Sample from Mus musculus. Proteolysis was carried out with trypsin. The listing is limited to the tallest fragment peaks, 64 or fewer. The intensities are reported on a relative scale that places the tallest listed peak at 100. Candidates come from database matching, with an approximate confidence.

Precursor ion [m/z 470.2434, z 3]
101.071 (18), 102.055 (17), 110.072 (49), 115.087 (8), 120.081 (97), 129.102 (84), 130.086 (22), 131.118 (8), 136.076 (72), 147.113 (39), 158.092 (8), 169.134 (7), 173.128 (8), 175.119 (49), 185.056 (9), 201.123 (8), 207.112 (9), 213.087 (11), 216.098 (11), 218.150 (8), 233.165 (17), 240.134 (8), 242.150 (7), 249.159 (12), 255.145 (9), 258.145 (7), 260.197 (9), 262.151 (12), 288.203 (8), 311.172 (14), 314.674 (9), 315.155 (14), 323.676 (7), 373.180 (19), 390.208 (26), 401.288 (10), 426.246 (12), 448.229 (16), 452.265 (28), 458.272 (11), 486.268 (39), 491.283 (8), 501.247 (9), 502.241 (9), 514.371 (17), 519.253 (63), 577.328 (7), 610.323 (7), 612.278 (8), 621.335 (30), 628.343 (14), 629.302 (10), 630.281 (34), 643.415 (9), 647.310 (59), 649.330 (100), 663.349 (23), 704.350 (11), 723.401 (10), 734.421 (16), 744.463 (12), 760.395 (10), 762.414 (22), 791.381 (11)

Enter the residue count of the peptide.
Peptide length = 11 residues.

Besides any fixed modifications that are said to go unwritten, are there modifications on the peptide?
None.

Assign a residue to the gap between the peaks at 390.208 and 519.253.
A gap of 129.045 fits glutamate (E), residue mass 129.043.

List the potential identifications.
SRELYLQEQSR, probability 0.99

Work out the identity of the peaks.
649.33 b5; 136.08 Y immonium; 519.25 y4; 647.31 y5; 175.12 y1; 486.27 b4; 630.28 y5-NH3; 621.34 a5; 390.21 y3; 762.41 b6; 373.18 b3; 101.07 Q immonium; 102.06 E immonium; 734.42 a6; 315.16 y5-H2O 2+; 262.15 y2; 458.27 a4; 216.10 int QS; 629.30 y5-H2O; 760.40 y6; 158.09 y1-NH3; 242.15 int LQ
Looks chimeric with: RYQKSTELLIR, 3+, precursor 469.61. Ions: 288.20 y2; 401.29 y3; 448.23 b3; 514.37 y4; 643.42 y5; 744.46 y6